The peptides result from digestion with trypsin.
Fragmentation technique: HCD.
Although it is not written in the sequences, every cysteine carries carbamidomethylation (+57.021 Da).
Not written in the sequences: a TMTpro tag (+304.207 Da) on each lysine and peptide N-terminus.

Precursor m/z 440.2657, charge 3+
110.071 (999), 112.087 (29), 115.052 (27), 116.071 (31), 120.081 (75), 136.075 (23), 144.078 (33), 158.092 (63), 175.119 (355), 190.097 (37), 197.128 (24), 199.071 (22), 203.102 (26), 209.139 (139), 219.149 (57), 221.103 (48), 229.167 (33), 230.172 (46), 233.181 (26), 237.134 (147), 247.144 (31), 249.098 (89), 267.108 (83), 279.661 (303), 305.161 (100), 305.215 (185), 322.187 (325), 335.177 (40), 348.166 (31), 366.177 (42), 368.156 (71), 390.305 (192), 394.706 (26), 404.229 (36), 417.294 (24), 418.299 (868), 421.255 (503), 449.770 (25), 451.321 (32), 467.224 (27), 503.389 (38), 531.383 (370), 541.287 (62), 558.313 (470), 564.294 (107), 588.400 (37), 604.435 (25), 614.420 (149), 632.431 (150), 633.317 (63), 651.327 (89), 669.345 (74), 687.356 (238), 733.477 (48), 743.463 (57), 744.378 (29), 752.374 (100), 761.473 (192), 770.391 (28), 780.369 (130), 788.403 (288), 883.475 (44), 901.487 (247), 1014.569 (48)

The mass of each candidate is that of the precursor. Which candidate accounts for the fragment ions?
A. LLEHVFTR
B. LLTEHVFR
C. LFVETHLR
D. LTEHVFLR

Result: B, LLTEHVFR. Matched b and y fragment ions: 6 for A, 14 for B, 3 for C and 3 for D.

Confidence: 99%
Assignments: {"175.119": "y1", "322.187": "y2", "421.255": "y3", "558.313": "y4", "279.661": "y4++", "687.356": "y5", "788.403": "y6", "394.706": "y6++", "901.487": "y7", "418.299": "b1", "531.383": "b2", "632.431": "b3", "761.473": "b4", "449.770": "b5++", "158.092": "y1-NH3", "305.161": "y2-NH3", "404.229": "y3-NH3", "541.287": "y4-NH3", "669.345": "y5-H2O", "335.177": "y5-H2O++", "770.391": "y6-H2O", "883.475": "y7-H2O", "614.420": "b3-H2O", "743.463": "b4-H2O", "390.305": "a1", "503.389": "a2", "604.435": "a3", "733.477": "a4", "209.139": "int. HV-CO", "219.149": "int. VF-CO", "237.134": "int. HV", "247.144": "int. VF", "249.098": "int. EH-H2O", "267.108": "int. EH", "348.166": "int. EHV-H2O", "366.177": "int. EHV", "368.156": "int. TEH", "467.224": "int. TEHV", "110.071": "immonium H", "112.087": "immonium R-NH3", "120.081": "immonium F", "305.215": "cleaved tag"}